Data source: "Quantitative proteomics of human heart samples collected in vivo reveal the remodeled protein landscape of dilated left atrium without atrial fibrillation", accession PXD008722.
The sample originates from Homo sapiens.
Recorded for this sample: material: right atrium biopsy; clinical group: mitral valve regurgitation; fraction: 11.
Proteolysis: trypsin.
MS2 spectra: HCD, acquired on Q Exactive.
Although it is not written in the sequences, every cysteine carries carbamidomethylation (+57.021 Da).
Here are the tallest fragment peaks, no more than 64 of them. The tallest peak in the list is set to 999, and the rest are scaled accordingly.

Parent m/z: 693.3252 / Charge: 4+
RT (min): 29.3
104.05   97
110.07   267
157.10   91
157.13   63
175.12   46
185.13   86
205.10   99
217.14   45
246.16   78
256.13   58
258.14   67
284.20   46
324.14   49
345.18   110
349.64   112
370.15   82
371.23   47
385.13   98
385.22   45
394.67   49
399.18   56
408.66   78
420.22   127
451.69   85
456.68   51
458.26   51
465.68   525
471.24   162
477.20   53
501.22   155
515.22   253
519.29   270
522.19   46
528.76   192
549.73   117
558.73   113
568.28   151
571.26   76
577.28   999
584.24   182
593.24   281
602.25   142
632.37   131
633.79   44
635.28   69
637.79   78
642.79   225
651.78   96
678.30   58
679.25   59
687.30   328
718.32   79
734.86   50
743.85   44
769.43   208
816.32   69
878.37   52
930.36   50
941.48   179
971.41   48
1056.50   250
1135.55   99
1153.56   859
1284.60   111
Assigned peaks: 175.12 -> y1 +R; 420.22 -> y4 +SAS; 519.29 -> y5 +V; 632.37 -> y6 +I; 769.43 -> y7 +H; 385.22 -> y7²⁺; 941.48 -> y9 +GD; 471.24 -> y9²⁺; 1056.50 -> y10 +N(+0.98); 528.76 -> y10²⁺; 1153.56 -> y11 +P; 577.28 -> y11²⁺; 1284.60 -> y12 +M; 734.86 -> y14²⁺ +AI; 370.15 -> b3 +TMH; 816.32 -> b7; 408.66 -> b7²⁺; 930.36 -> b8 +N; 465.68 -> b8²⁺; 515.22 -> b9²⁺ +V; 558.73 -> b10²⁺ +S; 602.25 -> b11²⁺ +S; 651.78 -> b12²⁺ +V; 687.30 -> b13²⁺ +A; 743.85 -> b14²⁺ +I; 1135.55 -> y11-H2O; 568.28 -> y11-H2O²⁺; 633.79 -> y12-H2O²⁺; 456.68 -> b8-H2O²⁺; 549.73 -> b10-H2O²⁺; 593.24 -> b11-H2O²⁺; 678.30 -> b13-H2O²⁺; 205.10 -> a2; 157.13 -> AI-CO internal; 185.13 -> AI internal; 258.14 -> SVA internal; 284.20 -> VAI internal; 345.18 -> SSVA internal; 371.23 -> SVAI internal; 385.13 -> PN(+0.98)GD internal; 522.19 -> PN(+0.98)GDH internal; 635.28 -> PN(+0.98)GDHI internal; 104.05 -> imm. M; 110.07 -> imm. H
Best candidate: TMHGHDHNVSSVAIMPN(+0.98)GDHIVSASR
Confidence: 0.99
Chemical formula: C114H180N38O39S2; Backbone bonds with an ion: 17 of 25; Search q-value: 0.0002; Species: Homo sapiens; Neutral mass: 2769.272 Da; Stretches of unproven order: T1-H3, G4-H7, G18-D19, S23-S25